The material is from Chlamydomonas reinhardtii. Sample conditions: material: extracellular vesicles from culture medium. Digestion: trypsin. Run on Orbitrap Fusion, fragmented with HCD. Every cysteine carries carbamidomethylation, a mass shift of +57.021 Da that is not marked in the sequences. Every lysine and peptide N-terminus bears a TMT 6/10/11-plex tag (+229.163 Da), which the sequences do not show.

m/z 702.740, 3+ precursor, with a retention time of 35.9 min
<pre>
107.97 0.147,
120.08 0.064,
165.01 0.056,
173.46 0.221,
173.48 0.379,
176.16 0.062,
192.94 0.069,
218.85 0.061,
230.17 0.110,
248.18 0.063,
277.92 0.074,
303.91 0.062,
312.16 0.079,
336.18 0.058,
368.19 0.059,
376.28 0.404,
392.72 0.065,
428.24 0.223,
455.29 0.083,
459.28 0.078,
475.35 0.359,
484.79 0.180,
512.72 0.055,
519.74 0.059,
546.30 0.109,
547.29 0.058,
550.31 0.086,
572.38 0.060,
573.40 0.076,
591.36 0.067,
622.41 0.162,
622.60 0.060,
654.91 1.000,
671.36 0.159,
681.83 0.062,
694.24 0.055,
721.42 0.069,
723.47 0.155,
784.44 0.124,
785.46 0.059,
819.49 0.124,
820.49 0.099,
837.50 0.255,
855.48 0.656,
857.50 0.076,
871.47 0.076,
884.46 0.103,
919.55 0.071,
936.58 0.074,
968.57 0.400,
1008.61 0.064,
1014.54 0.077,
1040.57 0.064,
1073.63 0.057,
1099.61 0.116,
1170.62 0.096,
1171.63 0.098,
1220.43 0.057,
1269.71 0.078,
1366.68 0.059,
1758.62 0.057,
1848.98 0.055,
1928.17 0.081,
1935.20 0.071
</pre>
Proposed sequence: TQPDLAIMAVNTFVK (prob. 99%)
Modifications: only the fixed ones | Elemental formula: C90[13C]8H162N20[15N]2O26S | Calculated monoisotopic mass: 2105.1960 Da | Intensity explained: 44% | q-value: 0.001
Ions assigned: y1 = 376.28, y2 = 475.35, y3 = 622.41, y4 = 723.47, y5 = 837.50, y6 = 936.58, b2 = 459.28, b4 = 671.36, b5 = 784.44, b6 = 855.48, b7 = 968.57, b8 = 1099.61, b9 = 1170.62, b10 = 1269.71, y5-H2O = 819.49, y5-NH3 = 820.49, y6-NH3 = 919.55, immonium F = 120.08, cleaved tag = 230.17, b9 isotope = 1171.63